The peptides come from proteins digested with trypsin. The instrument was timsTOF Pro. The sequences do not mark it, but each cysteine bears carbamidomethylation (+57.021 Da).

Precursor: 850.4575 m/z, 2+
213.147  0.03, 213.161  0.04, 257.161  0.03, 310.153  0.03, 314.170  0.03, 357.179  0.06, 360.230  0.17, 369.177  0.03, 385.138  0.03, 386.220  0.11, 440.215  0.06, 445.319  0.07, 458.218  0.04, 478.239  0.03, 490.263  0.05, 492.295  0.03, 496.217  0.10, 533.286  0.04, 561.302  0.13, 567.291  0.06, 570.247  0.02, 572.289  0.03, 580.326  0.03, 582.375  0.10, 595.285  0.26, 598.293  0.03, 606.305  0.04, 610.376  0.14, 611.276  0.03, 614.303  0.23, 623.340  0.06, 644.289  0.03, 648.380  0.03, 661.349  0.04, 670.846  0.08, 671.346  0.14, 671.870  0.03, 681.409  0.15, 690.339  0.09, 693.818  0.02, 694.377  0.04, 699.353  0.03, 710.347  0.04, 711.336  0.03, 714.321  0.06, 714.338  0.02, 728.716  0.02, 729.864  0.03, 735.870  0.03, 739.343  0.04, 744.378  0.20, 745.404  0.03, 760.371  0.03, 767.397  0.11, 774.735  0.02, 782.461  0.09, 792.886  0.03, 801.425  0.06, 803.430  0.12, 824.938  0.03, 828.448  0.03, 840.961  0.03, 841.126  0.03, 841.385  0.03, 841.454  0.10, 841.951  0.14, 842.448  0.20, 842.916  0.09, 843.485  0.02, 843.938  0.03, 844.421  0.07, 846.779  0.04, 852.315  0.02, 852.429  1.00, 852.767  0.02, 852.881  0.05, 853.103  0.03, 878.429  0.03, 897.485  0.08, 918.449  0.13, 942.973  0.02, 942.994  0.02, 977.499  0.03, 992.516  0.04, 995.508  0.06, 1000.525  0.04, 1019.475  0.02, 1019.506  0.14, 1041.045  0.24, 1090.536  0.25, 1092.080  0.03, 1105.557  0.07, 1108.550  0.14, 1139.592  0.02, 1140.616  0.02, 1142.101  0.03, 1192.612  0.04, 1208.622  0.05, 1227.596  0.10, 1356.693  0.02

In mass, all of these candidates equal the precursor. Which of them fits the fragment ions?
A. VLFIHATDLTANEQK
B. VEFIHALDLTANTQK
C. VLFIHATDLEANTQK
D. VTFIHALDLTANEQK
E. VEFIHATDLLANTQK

C - VLFIHATDLEANTQK.

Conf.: secure
Interpreted peaks:
mz,ion
490.263,y4
561.302,y5 +A
690.339,y6 +E
803.430,y7 +L
918.449,y8 +D
1019.506,y9 +T
1090.536,y10 +A
1227.596,y11 +H
614.303,y11(2+)
670.846,y12(2+) +I
744.378,y13(2+) +F
213.161,b2 +VL
360.230,b3 +F
610.376,b5 +IH
681.409,b6 +A
782.461,b7 +T
897.485,b8 +D
1139.592,b10 +LE
257.161,y2-18
735.870,y13-17(2+)
582.375,a5
841.454,precursor-18(2+)
841.951,precursor-17(2+)
310.153,int HAT
314.170,int LEA
842.448,precursor-17(2+) M+1